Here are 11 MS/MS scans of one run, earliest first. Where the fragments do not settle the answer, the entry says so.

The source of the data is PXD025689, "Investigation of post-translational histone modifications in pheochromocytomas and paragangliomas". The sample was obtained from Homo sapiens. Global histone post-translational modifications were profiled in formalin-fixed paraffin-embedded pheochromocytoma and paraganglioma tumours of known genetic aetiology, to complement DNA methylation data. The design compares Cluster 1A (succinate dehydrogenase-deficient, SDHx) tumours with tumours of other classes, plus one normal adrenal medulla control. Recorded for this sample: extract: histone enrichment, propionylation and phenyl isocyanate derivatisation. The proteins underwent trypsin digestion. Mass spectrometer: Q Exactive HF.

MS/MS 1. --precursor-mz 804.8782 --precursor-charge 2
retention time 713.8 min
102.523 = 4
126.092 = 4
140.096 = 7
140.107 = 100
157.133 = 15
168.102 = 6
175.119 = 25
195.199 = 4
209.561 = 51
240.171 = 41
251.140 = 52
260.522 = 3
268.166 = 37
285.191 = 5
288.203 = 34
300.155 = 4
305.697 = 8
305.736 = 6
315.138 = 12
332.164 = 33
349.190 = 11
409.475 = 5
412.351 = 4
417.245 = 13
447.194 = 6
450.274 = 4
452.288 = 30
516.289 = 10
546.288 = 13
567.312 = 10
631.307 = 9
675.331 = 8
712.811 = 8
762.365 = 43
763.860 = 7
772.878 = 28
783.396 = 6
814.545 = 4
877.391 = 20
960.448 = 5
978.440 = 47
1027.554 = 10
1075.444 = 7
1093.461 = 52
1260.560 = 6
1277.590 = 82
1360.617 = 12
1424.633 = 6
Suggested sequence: K(prop)M(ox)K(prop)DTDSEEEIR
Conf.: 85%
PTMs: propionylation on K1, oxidation on M2 and propionylation on K3
Chemical formula: C65H109N17O28S
Backbone bonds with an ion: 11 of 11
Protein match: Calmodulin-1 (CALM1, P0DP23)
Taxon: Homo sapiens
Marked peaks: 175.12 -> y1, 288.20 -> y2, 417.25 -> y3, 546.29 -> y4, 675.33 -> y5, 762.37 -> y6, 877.39 -> y7, 978.44 -> y8, 1093.46 -> y9, 1277.59 -> y10, 1424.63 -> y11, 712.81 -> y11++, 332.16 -> b2, 516.29 -> b3, 631.31 -> b4, 1075.44 -> y9-H2O, 1260.56 -> y10-NH3, 1360.62 -> y11-CH4SO, 268.17 -> b2-CH4SO, 315.14 -> b2-NH3, 452.29 -> b3-CH4SO, 567.31 -> b4-CH4SO, 157.13 -> a1, 772.88 -> parent-CH4SO++, 300.16 -> internal-K(prop)D, 447.19 -> internal-M(ox)K(prop)D

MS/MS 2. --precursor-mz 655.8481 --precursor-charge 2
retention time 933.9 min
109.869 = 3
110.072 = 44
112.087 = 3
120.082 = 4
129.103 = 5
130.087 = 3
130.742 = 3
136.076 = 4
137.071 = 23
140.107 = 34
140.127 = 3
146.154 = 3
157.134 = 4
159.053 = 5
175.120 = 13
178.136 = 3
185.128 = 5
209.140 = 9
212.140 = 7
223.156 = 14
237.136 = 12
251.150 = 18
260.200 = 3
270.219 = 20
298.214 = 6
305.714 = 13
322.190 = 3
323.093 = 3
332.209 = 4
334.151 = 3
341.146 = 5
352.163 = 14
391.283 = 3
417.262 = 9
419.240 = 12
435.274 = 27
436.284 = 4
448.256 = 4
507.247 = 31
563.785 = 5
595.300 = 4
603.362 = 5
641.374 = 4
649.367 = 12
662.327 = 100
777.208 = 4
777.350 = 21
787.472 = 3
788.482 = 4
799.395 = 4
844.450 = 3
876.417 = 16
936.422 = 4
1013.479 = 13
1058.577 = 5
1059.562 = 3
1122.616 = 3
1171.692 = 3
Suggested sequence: K(prop)LHVDPENFR
Conf.: 85%
PTMs: propionylation on K1
Chemical formula: C59H91N17O17
Backbone bonds with an ion: 7 of 9
Peptide ends: one end was not made by the enzyme
Marked peaks: 175.12 -> y1, 322.19 -> y2, 662.33 -> y5, 777.35 -> y6, 876.42 -> y7, 1013.48 -> y8, 507.25 -> y8++, 563.79 -> y9++, 298.21 -> b2, 435.27 -> b3, 649.37 -> b5, 417.26 -> b3-H2O, 157.13 -> a1, 270.22 -> a2, 209.14 -> internal-HV-CO, 223.16 -> internal-LH-CO, 237.14 -> internal-HV, 251.15 -> internal-LH, 341.15 -> internal-PEN, 352.16 -> internal-HVD, 110.07 -> immonium H, 112.09 -> immonium R-NH3, 120.08 -> immonium F

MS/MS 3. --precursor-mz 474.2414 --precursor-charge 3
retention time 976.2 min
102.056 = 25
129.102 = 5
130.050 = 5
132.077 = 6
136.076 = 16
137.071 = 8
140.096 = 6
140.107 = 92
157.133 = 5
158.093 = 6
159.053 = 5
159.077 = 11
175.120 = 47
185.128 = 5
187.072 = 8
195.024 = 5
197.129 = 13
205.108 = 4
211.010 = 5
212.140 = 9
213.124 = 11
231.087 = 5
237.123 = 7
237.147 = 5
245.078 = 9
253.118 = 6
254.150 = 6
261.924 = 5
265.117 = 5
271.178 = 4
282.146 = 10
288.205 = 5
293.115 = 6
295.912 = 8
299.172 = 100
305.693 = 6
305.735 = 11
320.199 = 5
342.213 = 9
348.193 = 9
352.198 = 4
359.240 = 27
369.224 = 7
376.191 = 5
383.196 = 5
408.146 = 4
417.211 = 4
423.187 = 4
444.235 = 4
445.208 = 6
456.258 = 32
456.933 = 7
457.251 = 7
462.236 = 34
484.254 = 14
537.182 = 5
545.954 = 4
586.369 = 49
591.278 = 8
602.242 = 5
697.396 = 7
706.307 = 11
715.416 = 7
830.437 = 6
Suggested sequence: NK(prop)YEDEINK(prop)R
Conf.: 90%
PTMs: propionylation on K2 and propionylation on K9
Chemical formula: C61H97N17O22
Backbone bonds with an ion: 8 of 9
Marked peaks: 175.12 -> y1, 359.24 -> y2, 237.15 -> y3++, 586.37 -> y4, 715.42 -> y5, 830.44 -> y6, 299.17 -> b2, 462.24 -> b3, 591.28 -> b4, 706.31 -> b5, 158.09 -> y1-NH3, 342.21 -> y2-NH3, 456.26 -> y3-NH3, 697.40 -> y5-H2O, 282.15 -> b2-NH3, 445.21 -> b3-NH3, 271.18 -> a2, 245.08 -> internal-ED, 265.12 -> internal-YE-CO, 293.12 -> internal-YE, 320.20 -> internal-K(prop)Y-CO, 348.19 -> internal-K(prop)Y, 537.18 -> internal-YEDE, 102.06 -> immonium E, 136.08 -> immonium Y

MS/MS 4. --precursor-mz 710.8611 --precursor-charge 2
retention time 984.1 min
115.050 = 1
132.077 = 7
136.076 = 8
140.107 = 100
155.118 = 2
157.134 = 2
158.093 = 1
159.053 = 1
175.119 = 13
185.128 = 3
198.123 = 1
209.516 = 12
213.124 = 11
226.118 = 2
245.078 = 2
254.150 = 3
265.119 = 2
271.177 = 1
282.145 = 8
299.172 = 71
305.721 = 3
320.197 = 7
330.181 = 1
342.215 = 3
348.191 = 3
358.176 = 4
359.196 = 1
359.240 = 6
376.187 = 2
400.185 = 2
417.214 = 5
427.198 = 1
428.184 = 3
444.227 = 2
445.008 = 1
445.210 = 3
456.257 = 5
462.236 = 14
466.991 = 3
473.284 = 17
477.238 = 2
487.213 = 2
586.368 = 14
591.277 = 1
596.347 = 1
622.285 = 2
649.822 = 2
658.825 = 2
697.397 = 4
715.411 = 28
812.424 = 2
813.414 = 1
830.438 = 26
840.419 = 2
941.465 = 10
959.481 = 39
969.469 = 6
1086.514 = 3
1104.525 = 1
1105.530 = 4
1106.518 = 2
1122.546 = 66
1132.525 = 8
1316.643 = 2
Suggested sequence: NK(prop)YEDEINK(prop)R
Conf.: 90%
PTMs: propionylation on K2 and propionylation on K9
Chemical formula: C61H97N17O22
Backbone bonds with an ion: 8 of 9
Marked peaks: 175.12 -> y1, 359.24 -> y2, 473.28 -> y3, 586.37 -> y4, 715.41 -> y5, 830.44 -> y6, 959.48 -> y7, 1122.55 -> y8, 299.17 -> b2, 462.24 -> b3, 591.28 -> b4, 158.09 -> y1-NH3, 342.22 -> y2-NH3, 456.26 -> y3-NH3, 697.40 -> y5-H2O, 812.42 -> y6-H2O, 813.41 -> y6-NH3, 941.47 -> y7-H2O, 1104.53 -> y8-H2O, 282.15 -> b2-NH3, 444.23 -> b3-H2O, 445.21 -> b3-NH3, 271.18 -> a2, 245.08 -> internal-ED, 320.20 -> internal-K(prop)Y-CO, 348.19 -> internal-K(prop)Y, 477.24 -> internal-K(prop)YE, 136.08 -> immonium Y

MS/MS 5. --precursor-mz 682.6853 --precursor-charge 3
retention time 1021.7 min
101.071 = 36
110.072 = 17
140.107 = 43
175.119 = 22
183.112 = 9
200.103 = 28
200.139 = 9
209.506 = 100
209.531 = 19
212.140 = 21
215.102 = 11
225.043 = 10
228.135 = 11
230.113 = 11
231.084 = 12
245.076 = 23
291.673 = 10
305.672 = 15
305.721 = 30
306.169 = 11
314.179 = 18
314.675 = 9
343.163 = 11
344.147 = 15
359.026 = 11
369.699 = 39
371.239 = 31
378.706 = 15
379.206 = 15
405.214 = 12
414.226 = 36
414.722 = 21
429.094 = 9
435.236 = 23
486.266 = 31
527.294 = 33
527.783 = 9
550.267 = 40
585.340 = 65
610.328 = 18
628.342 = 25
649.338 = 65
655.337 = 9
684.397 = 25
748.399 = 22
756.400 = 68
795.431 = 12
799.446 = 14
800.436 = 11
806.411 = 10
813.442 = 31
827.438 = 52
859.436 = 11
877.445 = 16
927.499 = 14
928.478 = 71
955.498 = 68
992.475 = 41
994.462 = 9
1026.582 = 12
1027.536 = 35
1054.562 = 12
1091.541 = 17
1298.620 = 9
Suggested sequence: RLQQ(deam)TQAQVDEVVDIM(ox)R
Conf.: 55%
Alternative assignments: RLQ(deam)QTQAQVDEVVDIM(ox)R, probability 40%
Same sequence; the site is what is uncertain.
Protein match: Vesicle-associated membrane protein 2 (VAMP2, P63027)
Taxon: Homo sapiens
Marked peaks (best match): 175.12 -> y1, 435.24 -> y3, 550.27 -> y4, 649.34 -> y5, 748.40 -> y6, 877.45 -> y7, 992.48 -> y8, 1091.54 -> y9, 527.29 -> b4, 628.34 -> b5, 314.68 -> b5++, 756.40 -> b6, 378.71 -> b6++, 827.44 -> b7, 414.23 -> b7++, 955.50 -> b8, 1054.56 -> b9, 527.78 -> b9++, 1298.62 -> b11, 806.41 -> b14++, 371.24 -> y3-CH4SO, 486.27 -> y4-CH4SO, 585.34 -> y5-CH4SO, 813.44 -> y7-CH4SO, 859.44 -> y7-H2O, 928.48 -> y8-CH4SO, 1027.54 -> y9-CH4SO, 610.33 -> b5-H2O, 305.67 -> b5-H2O++, 369.70 -> b6-H2O++, 405.21 -> b7-H2O++, 799.45 -> a7, 927.50 -> a8, 200.10 -> internal-QA, 200.14 -> internal-QV-CO, 215.10 -> internal-VD, 228.14 -> internal-QV, 230.11 -> internal-TQ, 245.08 -> internal-DE, 343.16 -> internal-QVD, 344.15 -> internal-VDE, 101.07 -> immonium Q

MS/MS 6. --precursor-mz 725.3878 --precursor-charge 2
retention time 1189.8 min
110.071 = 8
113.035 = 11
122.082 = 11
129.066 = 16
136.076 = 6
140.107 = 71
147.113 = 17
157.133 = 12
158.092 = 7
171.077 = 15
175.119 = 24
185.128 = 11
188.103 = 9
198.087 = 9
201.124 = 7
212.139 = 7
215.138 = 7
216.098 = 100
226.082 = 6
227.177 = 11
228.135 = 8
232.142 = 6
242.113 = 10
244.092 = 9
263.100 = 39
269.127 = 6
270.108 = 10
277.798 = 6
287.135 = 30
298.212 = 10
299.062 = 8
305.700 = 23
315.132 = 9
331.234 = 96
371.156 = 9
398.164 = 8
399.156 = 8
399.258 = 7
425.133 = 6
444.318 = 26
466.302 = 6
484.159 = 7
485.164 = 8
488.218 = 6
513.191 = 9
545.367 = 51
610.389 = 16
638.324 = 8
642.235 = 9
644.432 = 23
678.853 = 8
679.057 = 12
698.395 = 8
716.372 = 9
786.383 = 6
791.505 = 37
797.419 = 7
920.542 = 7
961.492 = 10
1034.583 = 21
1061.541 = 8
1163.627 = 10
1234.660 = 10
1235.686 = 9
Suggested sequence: TNAENEFVTIK(prop)K
Conf.: 85%
PTMs: propionylation on K11
Chemical formula: C64H104N16O22
Backbone bonds with an ion: 10 of 11
Protein match: Keratin, type II cytoskeletal 1 (KRT1, P04264)
Taxon: Homo sapiens
Marked peaks: 147.11 -> y1, 331.23 -> y2, 444.32 -> y3, 545.37 -> y4, 644.43 -> y5, 791.51 -> y6, 920.54 -> y7, 1034.58 -> y8, 1163.63 -> y9, 1234.66 -> y10, 216.10 -> b2, 287.14 -> b3, 198.09 -> b2-H2O, 269.13 -> b3-H2O, 270.11 -> b3-NH3, 398.16 -> b4-H2O, 399.16 -> b4-NH3, 513.19 -> b5-NH3, 642.24 -> b6-NH3, 188.10 -> a2, 716.37 -> parent-H2O++, 201.12 -> internal-VT, 215.14 -> internal-TI, 226.08 -> internal-EN-H2O, 244.09 -> internal-EN, 298.21 -> internal-IK(prop), 315.13 -> internal-NAE, 399.26 -> internal-TIK(prop)

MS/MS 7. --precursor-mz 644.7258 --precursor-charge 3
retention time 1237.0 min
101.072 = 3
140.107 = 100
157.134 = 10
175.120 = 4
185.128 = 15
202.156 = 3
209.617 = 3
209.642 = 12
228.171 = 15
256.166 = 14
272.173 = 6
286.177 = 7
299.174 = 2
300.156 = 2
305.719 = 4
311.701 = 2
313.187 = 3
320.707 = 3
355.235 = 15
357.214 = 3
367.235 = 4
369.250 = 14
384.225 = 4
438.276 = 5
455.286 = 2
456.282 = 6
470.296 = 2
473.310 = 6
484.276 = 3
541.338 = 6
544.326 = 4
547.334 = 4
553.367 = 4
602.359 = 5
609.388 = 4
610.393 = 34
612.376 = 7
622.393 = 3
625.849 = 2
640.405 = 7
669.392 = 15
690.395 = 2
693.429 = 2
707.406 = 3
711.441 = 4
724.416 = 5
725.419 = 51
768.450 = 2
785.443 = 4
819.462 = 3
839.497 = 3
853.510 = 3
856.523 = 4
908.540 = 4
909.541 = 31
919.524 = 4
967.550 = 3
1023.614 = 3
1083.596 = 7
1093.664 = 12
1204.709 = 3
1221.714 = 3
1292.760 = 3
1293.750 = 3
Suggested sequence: unidentified

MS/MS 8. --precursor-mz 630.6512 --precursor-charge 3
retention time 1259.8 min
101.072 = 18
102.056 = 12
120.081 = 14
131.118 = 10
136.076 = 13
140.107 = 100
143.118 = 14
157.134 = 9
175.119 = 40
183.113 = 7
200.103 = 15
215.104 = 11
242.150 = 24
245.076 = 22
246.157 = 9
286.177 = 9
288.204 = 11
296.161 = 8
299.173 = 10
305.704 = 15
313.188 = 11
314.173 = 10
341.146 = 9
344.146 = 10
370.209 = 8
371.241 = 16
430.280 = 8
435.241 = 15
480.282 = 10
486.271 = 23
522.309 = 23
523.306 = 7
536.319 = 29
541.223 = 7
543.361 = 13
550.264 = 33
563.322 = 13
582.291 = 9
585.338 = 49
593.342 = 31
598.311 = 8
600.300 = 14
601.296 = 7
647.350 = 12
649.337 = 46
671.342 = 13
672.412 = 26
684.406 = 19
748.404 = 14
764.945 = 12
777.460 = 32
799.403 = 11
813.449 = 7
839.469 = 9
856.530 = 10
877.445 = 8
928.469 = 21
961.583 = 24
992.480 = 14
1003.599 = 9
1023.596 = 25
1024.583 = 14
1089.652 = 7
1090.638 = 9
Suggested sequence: LQQTQ(deam)AQVDEVVDIM(ox)R
Conf.: 90%
PTMs: deamidation on Q5 and oxidation on M15
Chemical formula: C78H132N22O30S
Backbone bonds with an ion: 12 of 15
Protein match: Vesicle-associated membrane protein 2 (VAMP2, P63027)
Taxon: Homo sapiens
Marked peaks: 175.12 -> y1, 435.24 -> y3, 550.26 -> y4, 649.34 -> y5, 748.40 -> y6, 877.45 -> y7, 992.48 -> y8, 242.15 -> b2, 370.21 -> b3, 600.30 -> b5, 671.34 -> b6, 799.40 -> b7, 371.24 -> y3-CH4SO, 486.27 -> y4-CH4SO, 585.34 -> y5-CH4SO, 684.41 -> y6-CH4SO, 813.45 -> y7-CH4SO, 928.47 -> y8-CH4SO, 601.30 -> y10-H2O++, 582.29 -> b5-H2O, 299.17 -> internal-AQV, 314.17 -> internal-VVD, 344.15 -> internal-VDE, 101.07 -> immonium Q, 102.06 -> immonium E

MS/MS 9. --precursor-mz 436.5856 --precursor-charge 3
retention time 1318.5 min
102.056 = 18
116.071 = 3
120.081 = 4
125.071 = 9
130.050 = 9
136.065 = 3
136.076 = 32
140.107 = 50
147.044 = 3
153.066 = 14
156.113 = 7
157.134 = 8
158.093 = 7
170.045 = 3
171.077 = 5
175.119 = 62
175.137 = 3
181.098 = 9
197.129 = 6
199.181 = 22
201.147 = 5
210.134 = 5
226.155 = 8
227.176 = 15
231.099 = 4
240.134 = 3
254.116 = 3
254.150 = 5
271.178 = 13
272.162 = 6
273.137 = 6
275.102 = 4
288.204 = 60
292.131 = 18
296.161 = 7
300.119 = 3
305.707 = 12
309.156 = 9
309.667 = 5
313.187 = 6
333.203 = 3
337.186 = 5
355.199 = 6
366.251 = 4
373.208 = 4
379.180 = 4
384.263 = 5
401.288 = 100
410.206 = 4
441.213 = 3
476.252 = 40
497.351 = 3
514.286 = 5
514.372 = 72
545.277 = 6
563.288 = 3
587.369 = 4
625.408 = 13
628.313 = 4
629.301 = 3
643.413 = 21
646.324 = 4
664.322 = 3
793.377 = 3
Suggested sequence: YQK(prop)STELLIR selected as M+1
Conf.: 90%
PTMs: propionylation on K3
Chemical formula: C59H99N15O18
Backbone bonds with an ion: 8 of 9
Marked peaks: 175.12 -> y1, 288.20 -> y2, 401.29 -> y3, 201.15 -> y3++, 514.37 -> y4, 643.41 -> y5, 292.13 -> b2, 476.25 -> b3, 563.29 -> b4, 664.32 -> b5, 793.38 -> b6, 158.09 -> y1-NH3, 271.18 -> y2-NH3, 384.26 -> y3-NH3, 497.35 -> y4-NH3, 625.41 -> y5-H2O, 275.10 -> b2-NH3, 545.28 -> b4-H2O, 273.14 -> b4-H2O++, 646.32 -> b5-H2O, 199.18 -> internal-LL-CO, 227.18 -> internal-LL, 231.10 -> internal-TE, 254.15 -> internal-K(prop)S-H2O, 272.16 -> internal-K(prop)S, 313.19 -> internal-QK(prop), 355.20 -> internal-K(prop)ST-H2O, 373.21 -> internal-K(prop)ST, 102.06 -> immonium E, 136.08 -> immonium Y

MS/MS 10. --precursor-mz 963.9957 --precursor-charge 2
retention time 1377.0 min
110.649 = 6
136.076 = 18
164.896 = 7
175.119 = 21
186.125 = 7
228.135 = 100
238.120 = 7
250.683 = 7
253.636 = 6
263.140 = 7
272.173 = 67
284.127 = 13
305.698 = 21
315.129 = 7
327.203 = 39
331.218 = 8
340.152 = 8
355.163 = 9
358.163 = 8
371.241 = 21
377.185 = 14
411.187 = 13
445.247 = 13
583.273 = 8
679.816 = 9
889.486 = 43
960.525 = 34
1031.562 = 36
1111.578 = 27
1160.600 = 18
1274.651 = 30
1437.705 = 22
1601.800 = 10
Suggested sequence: INVYYNEAAGNK(prop)YVPR
Conf.: 85%
PTMs: propionylation on K12
Chemical formula: C88H131N23O26
Backbone bonds with an ion: 11 of 15
Protein match: Tubulin beta-2A chain (TUBB2A, Q13885)
Taxon: Homo sapiens
Marked peaks: 175.12 -> y1, 272.17 -> y2, 371.24 -> y3, 889.49 -> y7, 960.53 -> y8, 1031.56 -> y9, 1160.60 -> y10, 1274.65 -> y11, 1437.71 -> y12, 228.14 -> b2, 327.20 -> b3, 263.14 -> internal-VY, 315.13 -> internal-NEA, 377.19 -> internal-NVY, 136.08 -> immonium Y

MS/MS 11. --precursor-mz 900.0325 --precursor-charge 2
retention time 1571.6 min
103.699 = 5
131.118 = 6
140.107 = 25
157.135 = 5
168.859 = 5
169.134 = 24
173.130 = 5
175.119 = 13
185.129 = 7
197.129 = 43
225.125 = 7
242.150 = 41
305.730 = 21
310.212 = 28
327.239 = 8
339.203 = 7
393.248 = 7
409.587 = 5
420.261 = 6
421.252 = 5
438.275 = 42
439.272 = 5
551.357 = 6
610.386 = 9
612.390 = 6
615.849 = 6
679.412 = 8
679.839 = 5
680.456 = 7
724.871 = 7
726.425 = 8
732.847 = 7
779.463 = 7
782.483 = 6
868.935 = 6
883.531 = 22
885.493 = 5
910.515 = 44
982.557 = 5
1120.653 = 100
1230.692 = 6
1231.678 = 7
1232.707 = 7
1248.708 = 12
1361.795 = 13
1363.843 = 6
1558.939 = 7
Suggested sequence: LQPVLQPLPSPGVGGK(prop)R
Conf.: 85%
PTMs: propionylation on K16
Chemical formula: C82H139N23O22
Backbone bonds with an ion: 8 of 16
Protein match: Collagen alpha-3(VI) chain (COL6A3, P12111)
Taxon: Homo sapiens
Marked peaks: 175.12 -> y1, 726.43 -> y7, 910.52 -> y9, 1120.65 -> y11, 1248.71 -> y12, 1361.80 -> y13, 779.46 -> y15++, 242.15 -> b2, 339.20 -> b3, 438.28 -> b4, 551.36 -> b5, 679.41 -> b6, 1230.69 -> y12-H2O, 1231.68 -> y12-NH3, 615.85 -> y12-H2O++, 225.13 -> b2-NH3, 420.26 -> b4-H2O, 421.25 -> b4-NH3, 169.13 -> internal-PV-CO, 197.13 -> internal-PV, 310.21 -> internal-PVL